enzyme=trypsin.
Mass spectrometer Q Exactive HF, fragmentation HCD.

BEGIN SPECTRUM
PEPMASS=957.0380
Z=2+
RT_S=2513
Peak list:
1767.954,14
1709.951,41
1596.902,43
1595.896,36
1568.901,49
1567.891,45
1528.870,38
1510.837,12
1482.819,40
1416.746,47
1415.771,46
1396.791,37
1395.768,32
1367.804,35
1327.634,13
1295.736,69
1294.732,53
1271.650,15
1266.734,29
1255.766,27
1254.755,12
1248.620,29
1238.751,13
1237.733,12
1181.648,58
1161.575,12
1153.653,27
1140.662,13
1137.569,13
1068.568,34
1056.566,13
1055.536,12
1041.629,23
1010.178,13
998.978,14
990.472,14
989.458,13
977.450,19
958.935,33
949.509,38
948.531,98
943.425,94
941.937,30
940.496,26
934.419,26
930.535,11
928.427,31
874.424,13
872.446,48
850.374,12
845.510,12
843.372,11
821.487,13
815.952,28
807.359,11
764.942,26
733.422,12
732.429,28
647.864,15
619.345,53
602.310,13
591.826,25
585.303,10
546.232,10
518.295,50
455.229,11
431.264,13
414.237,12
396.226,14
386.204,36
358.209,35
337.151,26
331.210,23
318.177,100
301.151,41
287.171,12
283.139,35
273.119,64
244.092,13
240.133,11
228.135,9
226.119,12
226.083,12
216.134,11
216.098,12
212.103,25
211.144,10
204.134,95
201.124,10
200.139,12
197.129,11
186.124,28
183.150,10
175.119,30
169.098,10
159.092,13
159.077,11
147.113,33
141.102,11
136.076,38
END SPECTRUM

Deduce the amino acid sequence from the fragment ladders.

From precursor m/z 957.0380 and charge 2+, the neutral mass comes to 1912.061 Da.

y series from the C-terminal end, starting value H2O + H+ (19.018):
y1 147.113: +128.095 = K
y2 204.134: +57.021 = G
y3 318.177: +114.043 = N
y4 431.264: +113.087 = L/I
y5 518.295: +87.031 = S
y6 619.345: +101.050 = T
y7 732.429: +113.084 = L/I
y8 845.510: +113.081 = L/I
y10 1041.629: +196.119 = possibly P + V (order not shown)
y12 1254.755: +213.126 = possibly G + R, or N + V (order not shown)
From the last y ion up to MH+: 658.31 = residues not identified by this step

b series, N-terminal residue first, counted from a proton (1.007):
b2 159.077: +158.070 = possibly A + S, or G + T (order not shown)
b3 273.119: +114.042 = N
b4 386.204: +113.085 = L/I
b5 546.232: +160.028 = C(+57.02)
b ion 872.446: +326.214 = residues not identified by this step
b ion 1068.568: +196.122 = possibly P + V (order not shown)
b ion 1181.648: +113.080 = L/I
b ion 1294.732: +113.084 = L/I
b ion 1395.768: +101.036 = T
b ion 1482.819: +87.051 = S
b ion 1595.896: +113.077 = L/I
b ion 1709.951: +114.055 = N
From the last b ion up to MH+ less water: 185.11 = possibly G + K (order not shown)

Joining the ladders at b 546.232 and y 1254.755: 113.09 = L/I

Combined: {158.070}NLC(+57.02)L{213.126}{196.122}LLTSLNGK. These steps give only the mass of each gap. L is written for L/I.

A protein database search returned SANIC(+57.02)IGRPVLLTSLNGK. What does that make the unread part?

SA weighs 158.069, for the gap of 158.070.
GR weighs 213.123, for the gap of 213.126.
PV weighs 196.121, for the gap of 196.122.
Total: 1912.056 Da calculated, 1912.061 Da from the precursor.

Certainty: 99%
Ions assigned: y1 = 147.113; y2 = 204.134; y3 = 318.177; y4 = 431.264; y5 = 518.295; y6 = 619.345; y7 = 732.429; y8 = 845.510; y10 = 1041.629; y12 = 1254.755; b2 = 159.077; b3 = 273.119; b4 = 386.204; b5 = 546.232; b8 = 872.446; b10 = 1068.568; b11 = 1181.648; b12 = 1294.732; b12^2+ = 647.864; b13 = 1395.768; b14 = 1482.819; b15 = 1595.896; b16 = 1709.951; y2-H2O = 186.124; y3-NH3 = 301.151; y4-NH3 = 414.237; y6-NH3 = 602.310; y12-NH3 = 1237.733; y14-NH3 = 1510.837; a4 = 358.209; a11 = 1153.653; a12 = 1266.734; prec-NH3^2+ = 948.531; internal PV = 197.129; internal NI-CO = 200.139; internal SL = 201.124; internal NI = 228.135; b12 isotope = 1295.736; b15 isotope = 1596.902